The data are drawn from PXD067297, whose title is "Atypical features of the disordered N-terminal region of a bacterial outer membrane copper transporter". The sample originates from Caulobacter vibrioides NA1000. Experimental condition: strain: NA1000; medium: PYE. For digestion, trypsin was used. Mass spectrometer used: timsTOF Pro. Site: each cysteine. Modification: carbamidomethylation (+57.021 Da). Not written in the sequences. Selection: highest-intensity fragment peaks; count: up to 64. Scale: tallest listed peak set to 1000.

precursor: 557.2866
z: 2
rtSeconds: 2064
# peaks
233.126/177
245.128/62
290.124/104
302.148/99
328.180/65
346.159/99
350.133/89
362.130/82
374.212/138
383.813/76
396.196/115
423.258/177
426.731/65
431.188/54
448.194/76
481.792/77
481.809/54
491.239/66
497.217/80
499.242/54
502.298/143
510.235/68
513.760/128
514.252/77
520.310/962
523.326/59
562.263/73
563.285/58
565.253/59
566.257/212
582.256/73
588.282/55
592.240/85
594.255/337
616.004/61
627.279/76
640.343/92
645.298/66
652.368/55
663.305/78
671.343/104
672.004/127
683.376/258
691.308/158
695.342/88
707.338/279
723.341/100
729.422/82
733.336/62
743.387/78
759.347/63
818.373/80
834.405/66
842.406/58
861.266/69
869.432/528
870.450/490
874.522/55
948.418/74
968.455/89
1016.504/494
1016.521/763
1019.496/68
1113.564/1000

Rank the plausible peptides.
PFGEYPYLK
Reliability: near certain, 99%

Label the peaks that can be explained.
520.310 = y4+, 869.432 = y7+, 1016.504 = y8+, 594.255 = b5+, 683.376 = y5+, 566.257 = a5+, 423.258 = y3+, 691.308 = b6+, 502.298 = y4-H2O+, 302.148 = b3+, 350.133 = internal-GEY, 663.305 = a6+, 245.128 = b2+, 431.188 = b4+

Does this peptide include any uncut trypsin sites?
There are none.

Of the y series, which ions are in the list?
y3, y4, y5, y7 and y8.

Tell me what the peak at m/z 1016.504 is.
m/z 1016.504 is assigned as y8+, that is, the last 8 residues (FGEYPYLK), charge 1+.